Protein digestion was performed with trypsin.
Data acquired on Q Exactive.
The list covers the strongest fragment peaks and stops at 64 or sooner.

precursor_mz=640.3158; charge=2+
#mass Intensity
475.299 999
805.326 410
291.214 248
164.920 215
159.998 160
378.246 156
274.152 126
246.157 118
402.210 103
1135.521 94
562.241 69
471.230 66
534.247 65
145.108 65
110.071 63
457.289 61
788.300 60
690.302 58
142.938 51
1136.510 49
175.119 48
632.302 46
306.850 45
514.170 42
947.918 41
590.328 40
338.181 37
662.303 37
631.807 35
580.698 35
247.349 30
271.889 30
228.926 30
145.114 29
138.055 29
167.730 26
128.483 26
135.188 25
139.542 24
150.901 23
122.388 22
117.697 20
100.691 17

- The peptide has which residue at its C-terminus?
  Lysine, i.e. K.

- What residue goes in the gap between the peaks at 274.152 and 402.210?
  Observed difference: 128.058. Matching residue: glutamine (Q). Residue mass: 128.059.

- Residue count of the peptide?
  It contains 8 residues.

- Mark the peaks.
  291.214,y1+
378.246,y2+
475.299,y3+
590.328,y4+
274.152,b1+
402.210,b2+
562.241,b3+
690.302,b4+
805.326,b5+
457.289,y3-H2O+
788.300,b5-NH3+
246.157,a1+
534.247,a3+
662.303,a4+
145.108,whole tag

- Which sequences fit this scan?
    [iTRAQ4plex]-EQC[Carbamidomethyl]QDPSK[iTRAQ4plex] 99%

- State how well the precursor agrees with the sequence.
  Theoretical m/z = 640.3132, thus error = +4.1 ppm.

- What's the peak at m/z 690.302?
  That's b4+ at m/z 690.302, in other words the first 4 residues (EQCQ), charge 1+.

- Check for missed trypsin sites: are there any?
  Missed sites: 0.